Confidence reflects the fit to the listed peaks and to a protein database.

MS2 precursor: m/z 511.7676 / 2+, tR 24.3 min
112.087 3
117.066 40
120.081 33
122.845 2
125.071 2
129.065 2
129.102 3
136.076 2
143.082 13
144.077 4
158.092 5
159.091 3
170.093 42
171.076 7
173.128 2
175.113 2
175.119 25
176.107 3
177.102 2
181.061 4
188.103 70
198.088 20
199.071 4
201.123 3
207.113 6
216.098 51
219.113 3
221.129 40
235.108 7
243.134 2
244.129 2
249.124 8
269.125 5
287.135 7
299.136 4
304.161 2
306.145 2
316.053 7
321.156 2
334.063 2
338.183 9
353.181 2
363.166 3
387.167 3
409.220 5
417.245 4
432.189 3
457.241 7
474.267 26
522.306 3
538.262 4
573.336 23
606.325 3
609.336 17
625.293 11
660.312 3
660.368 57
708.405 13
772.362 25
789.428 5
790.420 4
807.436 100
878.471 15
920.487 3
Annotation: 175.119 -> y(1) +R, 304.161 -> y(2) +E, 417.245 -> y(3) +L, 474.267 -> y(4) +G, 573.336 -> y(5) +V, 660.368 -> y(6) +S, 807.436 -> y(7) +F, 878.471 -> y(8) +A, 216.098 -> b(2) +(+57.02)-SA, 363.166 -> b(3) +F, 158.092 -> y(1)-NH3, 287.135 -> y(2)-NH3, 457.241 -> y(4)-NH3, 789.428 -> y(7)-H2O, 198.088 -> b(2)-H2O, 432.189 -> b(4)-H2O, 117.066 -> a(1), 188.103 -> a(2), 207.113 -> internal-FS-CO, 219.113 -> internal-AF, 235.108 -> internal-FS, 243.134 -> internal-LE, 244.129 -> internal-SVG, 306.145 -> internal-AFS, 112.087 -> imm R-NH3, 120.081 -> imm F
What it could be:
#1 (+57.02)-SAFSVGLER | 80%

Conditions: Protease used: trypsin. Which instrument? Q Exactive.